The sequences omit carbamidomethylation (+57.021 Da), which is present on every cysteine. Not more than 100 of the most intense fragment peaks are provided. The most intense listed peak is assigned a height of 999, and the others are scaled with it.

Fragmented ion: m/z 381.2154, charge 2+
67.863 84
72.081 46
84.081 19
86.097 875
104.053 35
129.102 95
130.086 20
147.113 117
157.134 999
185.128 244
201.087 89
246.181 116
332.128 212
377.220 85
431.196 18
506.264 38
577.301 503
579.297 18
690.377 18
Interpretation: ALAEMVK - 99%
PTMs: none
Formula: C33H60N8O10S
Monoisotopic mass: 760.4153 Da
Bond coverage: 5 of 6
Protein: Isoleucine--tRNA ligase (ileS, Q88Q92)
Position in protein: 165-171
Species: Pseudomonas putida
Measured neutral mass: 760.416 Da
Order not shown by the fragments: A1-L2
Annotation:
y_1	147.113
y_2	246.181
y_3	377.220
y_4	506.264
y_5	577.301
b_2	185.128
y_1-H2O	129.102
y_1-NH3	130.086
a_2	157.134
int AE	201.087
int AEM	332.128
int AEMV	431.196
imm V	72.081
imm K-NH3	84.081
imm L/I	86.097
imm M	104.053

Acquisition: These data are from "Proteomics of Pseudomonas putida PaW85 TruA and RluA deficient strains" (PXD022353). Taxonomy: Pseudomonas putida KT2440. Conditions of this sample: strain: PaW85 (KT2440 isogenic); material: whole cells; genotype: truA deletion; medium: M9 glucose + casamino acids; time: mid-log phase. The digesting enzyme was trypsin. Recorded on LTQ Orbitrap XL.